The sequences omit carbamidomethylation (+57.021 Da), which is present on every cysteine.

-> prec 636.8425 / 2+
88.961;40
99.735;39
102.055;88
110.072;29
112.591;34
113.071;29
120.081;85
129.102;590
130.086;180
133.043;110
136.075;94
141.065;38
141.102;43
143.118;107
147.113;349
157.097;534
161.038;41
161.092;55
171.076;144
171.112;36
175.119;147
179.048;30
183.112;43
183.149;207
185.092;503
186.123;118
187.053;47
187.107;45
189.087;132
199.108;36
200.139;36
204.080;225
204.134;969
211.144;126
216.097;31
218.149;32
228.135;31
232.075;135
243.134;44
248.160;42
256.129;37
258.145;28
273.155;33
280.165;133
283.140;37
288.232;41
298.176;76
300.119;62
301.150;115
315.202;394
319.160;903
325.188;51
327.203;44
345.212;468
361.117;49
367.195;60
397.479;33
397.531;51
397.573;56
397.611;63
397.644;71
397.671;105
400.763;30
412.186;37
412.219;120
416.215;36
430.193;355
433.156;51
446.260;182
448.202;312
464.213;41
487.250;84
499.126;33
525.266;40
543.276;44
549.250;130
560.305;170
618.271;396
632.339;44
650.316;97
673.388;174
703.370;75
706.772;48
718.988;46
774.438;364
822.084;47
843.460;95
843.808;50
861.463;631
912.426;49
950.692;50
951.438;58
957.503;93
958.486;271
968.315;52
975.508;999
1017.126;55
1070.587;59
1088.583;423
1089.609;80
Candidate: SPLNSTLNTPTK [very high]
Elemental formula: C54H93N15O20 | Theoretical neutral mass: 1271.6721 Da | Precursor error: -1.3 ppm | Share of listed intensity explained: 52% | Backbone bonds with an ion: 10 of 11 | Measured neutral mass: 1271.670 Da | Order not fixed by the main ion series: S1-P2
Matched peaks: 147.113 -> y1, 248.160 -> y2, 345.212 -> y3, 446.260 -> y4, 560.305 -> y5, 673.388 -> y6, 774.438 -> y7, 861.463 -> y8, 975.508 -> y9, 1088.583 -> y10, 185.092 -> b2, 298.176 -> b3, 412.219 -> b4, 129.102 -> y1-18, 130.086 -> y1-17, 327.203 -> y3-18, 543.276 -> y5-17, 843.460 -> y8-18, 957.503 -> y9-18, 958.486 -> y9-17, 1070.587 -> y10-18, 280.165 -> b3-18, 157.097 -> a2, 161.092 -> int(ST-28), 171.076 -> int(ST-18), 171.112 -> int(TP-28), 183.149 -> int(PL-28), 189.087 -> int(ST), 199.108 -> int(TP), 200.139 -> int(LN-28), 211.144 -> int(PL), 216.097 -> int(NT), 228.135 -> int(LN), 325.188 -> int(PLN), 416.215 -> int(LNST)
Looks chimeric with: CAENFYGDPAK/2 at m/z 636.27, with 218.149 -> y2, 232.075 -> b2, 315.202 -> y3, 361.117 -> b3, 487.250 -> y5, 650.316 -> y6

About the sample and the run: Source species: Schistosoma mansoni. The sample: material: esophageal fragment of adult worm; time: adult, 45 days after mouse infection. Digestion was done with trypsin. Which instrument? Q Exactive HF.